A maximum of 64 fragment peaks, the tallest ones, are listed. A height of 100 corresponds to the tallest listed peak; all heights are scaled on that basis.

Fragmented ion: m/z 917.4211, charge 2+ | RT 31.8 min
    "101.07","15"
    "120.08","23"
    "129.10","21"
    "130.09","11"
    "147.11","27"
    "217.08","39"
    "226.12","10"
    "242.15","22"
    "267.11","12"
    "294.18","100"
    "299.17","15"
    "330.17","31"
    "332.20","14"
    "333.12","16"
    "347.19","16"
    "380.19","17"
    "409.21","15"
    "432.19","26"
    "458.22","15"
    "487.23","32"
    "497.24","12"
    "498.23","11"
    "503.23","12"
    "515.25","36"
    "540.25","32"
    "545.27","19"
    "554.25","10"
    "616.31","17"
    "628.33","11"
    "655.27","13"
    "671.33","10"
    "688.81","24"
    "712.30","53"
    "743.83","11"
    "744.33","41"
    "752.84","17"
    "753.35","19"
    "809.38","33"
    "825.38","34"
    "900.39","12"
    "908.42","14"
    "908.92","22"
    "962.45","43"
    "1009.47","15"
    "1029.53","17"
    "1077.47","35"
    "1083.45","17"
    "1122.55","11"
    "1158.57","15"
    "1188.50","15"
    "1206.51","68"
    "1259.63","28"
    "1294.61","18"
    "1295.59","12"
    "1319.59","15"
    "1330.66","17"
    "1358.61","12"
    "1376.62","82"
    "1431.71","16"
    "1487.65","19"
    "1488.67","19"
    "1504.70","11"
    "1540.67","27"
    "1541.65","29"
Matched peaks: 147.11 y1; 294.18 y2; 409.21 y3; 540.25 y4; 655.27 y5; 712.30 y6; 825.38 y7; 962.45 y8; 1077.47 y9; 1206.51 y10; 1319.59 y11; 1376.62 y12; 688.81 y12(2+); 1504.70 y13; 752.84 y13(2+); 809.38 y14(2+); 217.08 b2; 330.17 b3; 458.22 b4; 515.25 b5; 628.33 b6; 1009.47 b9; 1122.55 b10; 1294.61 b12; 1540.67 b14; 129.10 y1-18; 130.09 y1-17; 1188.50 y10-18; 1358.61 y12-18; 1487.65 y13-17; 743.83 y13-18(2+); 744.33 y13-17(2+); 497.24 b5-18; 498.23 b5-17; 908.42 parent-18(2+); 908.92 parent-17(2+); 242.15 internal IQ; 299.17 internal IQG; 101.07 immonium Q; 120.08 immonium F; 753.35 y13(2+) iso1
Putative peptide: TDIQGIEDHLGDMDFK
Certainty: 0.99
Monoisotopic mass: 1832.8251 Da
Precursor mass error: +1.4 ppm
Share of listed intensity explained: 73%
Backbone bonds with an ion: 14 of 15
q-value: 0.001
Specificity: one end was not made by the enzyme
Residues whose order the peaks leave open: T1-D2

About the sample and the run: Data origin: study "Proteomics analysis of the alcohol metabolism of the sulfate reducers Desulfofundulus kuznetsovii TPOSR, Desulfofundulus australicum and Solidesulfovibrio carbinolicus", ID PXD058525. Sample conditions: organism: Desulfofundulus kuznetsovii; strain: TPOSR; material: cells; genotype: wild type; treatment: electron donor: lactate (control); dose: 20 mM; time: mid-exponential phase; setting: 55 °C. Enzymatic digestion was performed using trypsin. Acquisition details: instrument Orbitrap Exploris 480, fragmentation HCD.